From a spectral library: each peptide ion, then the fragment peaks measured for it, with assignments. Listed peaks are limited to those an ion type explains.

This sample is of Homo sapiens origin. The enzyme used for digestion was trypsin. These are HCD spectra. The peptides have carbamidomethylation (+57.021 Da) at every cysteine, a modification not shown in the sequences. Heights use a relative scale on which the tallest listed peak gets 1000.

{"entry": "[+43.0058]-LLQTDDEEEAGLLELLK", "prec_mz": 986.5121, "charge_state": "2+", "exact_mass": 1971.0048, "masses": [157.097, 242.149, 1574.774, 270.180, 785.510, 147.112, 129.102, 502.322, 856.548, 1473.729, 373.279, 615.406, 1114.632, 260.196, 842.914, 1358.701, 101.071, 227.175, 343.196, 499.285, 398.239, 1243.675, 355.232, 130.086, 899.457, 199.180, 230.113, 242.185, 1685.811, 1556.764, 458.222, 728.492, 460.165, 1702.828, 345.139, 908.462, 212.102, 858.377, 356.216, 1225.659], "heights": [1000, 867, 766, 700, 630, 571, 548, 539, 480, 440, 410, 410, 386, 371, 290, 276, 252, 233, 213, 212, 211, 208, 208, 207, 199, 197, 187, 122, 110, 107, 106, 106, 94, 92, 91, 88, 85, 68, 64, 64], "ann": ["b1", "int. LQ", "y14", "b2", "y7", "y1", "a1", "y4", "y8", "y13", "y3", "y5", "y10", "y2", "y15-H2O++", "y12", "immonium Q", "int. LL", "int. LQT", "b4", "b3", "y11", "int. AGLL", "y1-NH3", "y16-H2O++", "int. LL-CO", "int. QT", "a2", "y15-NH3", "y14-H2O", "int. LQTD", "y6", "int. QTDD", "y15", "int. QTD", "y16++", "int. QT-H2O", "b7", "int. LLE", "y11-H2O"]}
Chance of being right: 99%

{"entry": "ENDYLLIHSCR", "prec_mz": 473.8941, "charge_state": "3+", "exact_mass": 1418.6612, "masses": [559.241, 136.076, 280.124, 672.325, 110.072, 175.119, 422.182, 393.209, 199.181, 785.409, 336.666, 449.751, 226.083, 227.176, 251.103, 392.182, 279.098, 102.056, 271.119, 341.109, 898.494, 277.155, 158.093, 249.160, 531.285], "heights": [1000, 938, 843, 618, 613, 487, 450, 378, 375, 372, 365, 304, 245, 239, 187, 182, 164, 157, 123, 120, 114, 105, 94, 93, 91], "ann": ["y4", "immonium Y", "y4++", "y5", "immonium H", "y1", "y3", "y6++", "int. LL-CO", "y6", "y5++", "y7++", "b2-H2O", "int. LL", "int. DY-CO", "int. DYL", "int. DY", "a1", "y4-H2O++", "b3-H2O", "y7", "int. YL", "y1-NH3", "int. YL-CO", "y8++"]}
Chance of being right: 99%